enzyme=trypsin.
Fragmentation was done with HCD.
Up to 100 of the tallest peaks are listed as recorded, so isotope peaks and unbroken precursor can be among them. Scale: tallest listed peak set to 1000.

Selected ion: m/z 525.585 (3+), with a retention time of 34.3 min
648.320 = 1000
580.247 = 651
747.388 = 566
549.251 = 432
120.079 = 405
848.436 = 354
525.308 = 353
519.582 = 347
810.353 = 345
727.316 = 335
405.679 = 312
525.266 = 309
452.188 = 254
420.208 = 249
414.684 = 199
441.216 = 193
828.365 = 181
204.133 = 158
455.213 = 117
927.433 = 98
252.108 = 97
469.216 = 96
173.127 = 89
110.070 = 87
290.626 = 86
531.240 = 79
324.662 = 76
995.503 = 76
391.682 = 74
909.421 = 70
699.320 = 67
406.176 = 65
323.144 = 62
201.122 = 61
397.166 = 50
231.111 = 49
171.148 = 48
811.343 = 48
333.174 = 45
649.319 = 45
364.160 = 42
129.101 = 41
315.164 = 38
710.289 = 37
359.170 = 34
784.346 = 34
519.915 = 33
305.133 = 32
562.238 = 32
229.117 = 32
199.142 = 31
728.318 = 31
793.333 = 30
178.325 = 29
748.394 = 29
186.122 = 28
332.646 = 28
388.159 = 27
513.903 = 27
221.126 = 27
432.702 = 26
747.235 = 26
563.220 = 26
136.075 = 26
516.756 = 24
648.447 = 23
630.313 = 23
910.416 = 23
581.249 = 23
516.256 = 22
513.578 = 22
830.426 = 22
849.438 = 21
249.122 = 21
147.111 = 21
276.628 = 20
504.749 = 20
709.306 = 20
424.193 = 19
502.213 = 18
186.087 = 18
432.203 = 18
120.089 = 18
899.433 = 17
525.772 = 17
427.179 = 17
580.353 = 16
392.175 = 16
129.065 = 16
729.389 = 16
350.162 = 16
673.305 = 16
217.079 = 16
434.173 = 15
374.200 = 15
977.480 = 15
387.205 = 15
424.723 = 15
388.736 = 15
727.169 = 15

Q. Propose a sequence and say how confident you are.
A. {"HNAEQFTVVESEGK": "near certain"}

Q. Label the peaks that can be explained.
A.
immonium H	110.070
immonium F	120.079
y1-H2O	129.101
y1	147.111
int. VV-CO	171.148
int. TV-CO	173.127
int. NA	186.087
y2-H2O	186.122
int. VV	199.142
int. TV	201.122
y2	204.133
int. FT-CO	221.126
int. VE	229.117
int. FT-H2O	231.111
int. FT	249.122
b2	252.108
b5++	290.626
b3-H2O	305.133
y3-H2O	315.164
b3	323.144
y6++	324.662
y3	333.174
b6++	364.160
y7++	374.200
b7-H2O++	405.679
b7-NH3++	406.176
b7++	414.684
y4	420.208
a4	424.193
y8++	424.723
b4-H2O	434.173
b4	452.188
b8-H2O++	455.213
b9-H2O++	504.749
precursor-H2O+++	519.582
precursor-H2O+++ isotope	519.915
y5-H2O	531.240
y5	549.251
b5-H2O	562.238
b5-NH3	563.220
b5	580.247
b5 isotope	581.249
y6-H2O	630.313
y6	648.320
y6 isotope	649.319
a6	699.320
b6-H2O	709.306
b6-NH3	710.289
b6	727.316
b6 isotope	728.318
y7-H2O	729.389
y7	747.388
y7 isotope	748.394
b7-H2O	810.353
b7-NH3	811.343
b7	828.365
y8-H2O	830.426
y8	848.436
y8 isotope	849.438
a8	899.433
b8-H2O	909.421
b8-H2O isotope	910.416
b8	927.433
y9-H2O	977.480
y9	995.503

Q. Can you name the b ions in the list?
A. b2, b3, b4, b5, b6, b7 and b8.

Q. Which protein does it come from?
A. F-actin-capping protein subunit alpha (AAT19DRAFT_10760, A0A2S9ZY01, Rhodotorula toruloides), residues 138 to 151; the same sequence is also encoded elsewhere (other genes: 2).